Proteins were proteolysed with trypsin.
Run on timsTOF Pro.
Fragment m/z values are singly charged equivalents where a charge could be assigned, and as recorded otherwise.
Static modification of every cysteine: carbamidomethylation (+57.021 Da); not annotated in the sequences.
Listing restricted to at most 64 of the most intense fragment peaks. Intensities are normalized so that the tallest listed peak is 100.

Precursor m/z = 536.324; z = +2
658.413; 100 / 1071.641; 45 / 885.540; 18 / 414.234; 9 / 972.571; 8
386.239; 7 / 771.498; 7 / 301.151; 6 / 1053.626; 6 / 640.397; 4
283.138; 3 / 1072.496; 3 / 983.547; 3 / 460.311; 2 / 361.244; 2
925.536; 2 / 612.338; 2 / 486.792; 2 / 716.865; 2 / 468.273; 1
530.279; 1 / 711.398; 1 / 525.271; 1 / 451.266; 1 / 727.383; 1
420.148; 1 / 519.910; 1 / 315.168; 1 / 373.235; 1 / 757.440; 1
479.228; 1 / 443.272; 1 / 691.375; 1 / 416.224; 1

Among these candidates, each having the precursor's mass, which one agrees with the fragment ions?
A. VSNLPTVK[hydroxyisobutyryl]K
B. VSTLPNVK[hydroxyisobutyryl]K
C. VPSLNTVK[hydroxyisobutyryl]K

The answer is A. Matches among the b and y ions: 13 for A, 9 for B and 7 for C.

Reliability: 90%
Explained peaks: b3-H2O at 283.138, b3 at 301.151, SNL internal at 315.168, y2 at 361.244, a4 at 386.239, b4 at 414.234, y7++ at 443.272, y3 at 460.311, y8++ at 486.792, b6 at 612.338, y5-H2O at 640.397, y5 at 658.413, b7 at 711.398, y6 at 771.498, y7 at 885.540, b8 at 925.536, y8 at 972.571, precursor at 1071.641